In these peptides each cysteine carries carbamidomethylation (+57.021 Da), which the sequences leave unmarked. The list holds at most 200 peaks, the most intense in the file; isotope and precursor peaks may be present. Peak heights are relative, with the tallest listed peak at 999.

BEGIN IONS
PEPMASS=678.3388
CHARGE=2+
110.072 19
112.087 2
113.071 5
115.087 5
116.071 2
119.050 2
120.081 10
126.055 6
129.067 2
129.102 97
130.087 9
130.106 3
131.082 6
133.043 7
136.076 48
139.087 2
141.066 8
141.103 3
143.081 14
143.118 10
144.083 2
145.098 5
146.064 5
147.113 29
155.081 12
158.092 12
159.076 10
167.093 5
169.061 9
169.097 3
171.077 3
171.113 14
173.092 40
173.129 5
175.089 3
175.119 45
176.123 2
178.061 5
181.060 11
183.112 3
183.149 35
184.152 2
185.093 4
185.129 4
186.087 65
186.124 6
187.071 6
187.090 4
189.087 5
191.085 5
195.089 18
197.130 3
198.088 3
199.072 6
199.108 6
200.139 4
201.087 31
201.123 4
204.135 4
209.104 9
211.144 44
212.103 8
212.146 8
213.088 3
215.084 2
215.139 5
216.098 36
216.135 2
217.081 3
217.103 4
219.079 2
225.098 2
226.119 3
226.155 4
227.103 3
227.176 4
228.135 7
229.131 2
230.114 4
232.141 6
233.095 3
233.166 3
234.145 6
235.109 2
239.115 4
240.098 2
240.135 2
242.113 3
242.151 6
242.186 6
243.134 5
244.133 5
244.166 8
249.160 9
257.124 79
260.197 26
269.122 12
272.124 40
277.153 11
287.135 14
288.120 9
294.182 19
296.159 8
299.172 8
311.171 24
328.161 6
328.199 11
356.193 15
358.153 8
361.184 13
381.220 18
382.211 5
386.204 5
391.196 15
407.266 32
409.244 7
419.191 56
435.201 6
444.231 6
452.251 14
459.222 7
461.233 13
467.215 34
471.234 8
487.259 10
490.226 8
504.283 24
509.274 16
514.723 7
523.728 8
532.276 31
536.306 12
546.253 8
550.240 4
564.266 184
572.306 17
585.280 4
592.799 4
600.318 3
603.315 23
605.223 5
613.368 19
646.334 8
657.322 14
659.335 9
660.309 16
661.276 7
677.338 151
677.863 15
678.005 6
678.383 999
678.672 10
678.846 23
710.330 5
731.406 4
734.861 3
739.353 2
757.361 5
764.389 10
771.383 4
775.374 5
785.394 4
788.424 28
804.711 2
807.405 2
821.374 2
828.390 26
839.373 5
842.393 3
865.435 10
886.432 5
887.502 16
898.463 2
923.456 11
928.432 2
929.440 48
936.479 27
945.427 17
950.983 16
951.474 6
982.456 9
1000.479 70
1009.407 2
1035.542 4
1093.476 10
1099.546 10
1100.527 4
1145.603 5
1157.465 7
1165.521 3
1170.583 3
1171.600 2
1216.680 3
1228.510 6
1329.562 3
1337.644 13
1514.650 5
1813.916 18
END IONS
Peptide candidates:
* ANAVATGNYLM[+15.9949]SK (confidence 0.90)
Monoisotopic mass: 1354.6551 Da
Mass error: +5.9 ppm
Bonds covered: 8 of 12
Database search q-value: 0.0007
Observed mass: 1354.663 Da
Order taken from the database: A1-N2, G7-N8, Y9-M11
Matched peaks:
y1-H2O: 129.102
y1-NH3: 130.087
y1-H2O iso1: 130.106
Imm-Y: 136.076
y1: 147.113
a2: 158.092
b2-NH3: 169.061
b2: 186.087
b2 iso1: 187.090
int(ATG-H2O): 212.103
y2-H2O: 216.135
a3: 229.131
int(ATG): 230.114
y2: 234.145
b3-H2O: 239.115
b3-NH3: 240.098
int(AVA): 242.151
b3: 257.124
a4: 328.199
b4: 356.193
int(NYL): 391.196
precursor-CH4SO^2+: 646.334
y5: 657.322
y7-CH4SO: 764.389
y7: 828.390
y8: 929.440
y9-CH4SO: 936.479
y9: 1000.479
y10-CH4SO: 1035.542
y10: 1099.546
y11: 1170.583

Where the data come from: Organism(s): Brachypodium distachyon. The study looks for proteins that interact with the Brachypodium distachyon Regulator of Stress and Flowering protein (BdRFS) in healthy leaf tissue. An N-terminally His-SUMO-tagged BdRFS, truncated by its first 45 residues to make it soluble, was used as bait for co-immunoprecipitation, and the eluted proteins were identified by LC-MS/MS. Digestion of the proteins employed trypsin. These spectra were measured on Q Exactive HF. Fragment m/z values are singly charged equivalents where a charge could be assigned, and as recorded otherwise.